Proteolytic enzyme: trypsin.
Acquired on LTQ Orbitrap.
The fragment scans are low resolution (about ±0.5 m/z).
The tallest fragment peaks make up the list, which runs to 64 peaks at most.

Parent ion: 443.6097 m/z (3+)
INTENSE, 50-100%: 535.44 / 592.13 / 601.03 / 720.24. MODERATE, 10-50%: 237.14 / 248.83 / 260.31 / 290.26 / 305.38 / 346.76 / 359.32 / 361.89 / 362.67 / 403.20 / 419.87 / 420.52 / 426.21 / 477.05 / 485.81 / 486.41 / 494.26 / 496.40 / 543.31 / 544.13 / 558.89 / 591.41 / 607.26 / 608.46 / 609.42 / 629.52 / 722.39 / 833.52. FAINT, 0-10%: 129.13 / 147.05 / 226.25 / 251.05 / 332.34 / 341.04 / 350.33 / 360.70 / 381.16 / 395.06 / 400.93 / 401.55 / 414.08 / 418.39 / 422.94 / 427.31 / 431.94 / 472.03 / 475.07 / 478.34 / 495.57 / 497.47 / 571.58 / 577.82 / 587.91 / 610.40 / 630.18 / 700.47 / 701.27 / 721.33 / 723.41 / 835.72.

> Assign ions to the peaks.
147.05 y1 +K
260.31 y2 +L
359.32 y3 +V
496.40 y4 +H
248.83 y4^2
609.42 y5 +L
305.38 y5^2
722.39 y6 +L
361.89 y6^2
835.72 y7 +I
418.39 y7^2
475.07 y8^2 +L
543.31 y9^2 +H
601.03 y10^2 +D
629.52 y11^2 +G
381.16 b4
494.26 b5 +L
607.26 b6 +I
720.24 b7 +L
360.70 b7^2
833.52 b8 +L
485.81 b9^2 +H
535.44 b10^2 +V
592.13 b11^2 +L
478.34 y4-18
591.41 y5-18
497.47 y4 M+1
610.40 y5 M+1
721.33 b7 M+1
723.41 y6 M+1

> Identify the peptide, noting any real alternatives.
AGDHLILLHVLK
Confidence: very high, 99%

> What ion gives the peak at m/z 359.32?
The ion observed at m/z 359.32 is y3. It represents the last 3 residues (VLK), charge 1+.

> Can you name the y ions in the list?
y1, y2, y3, y4, y5, y6, y7, y8, y9, y10 and y11.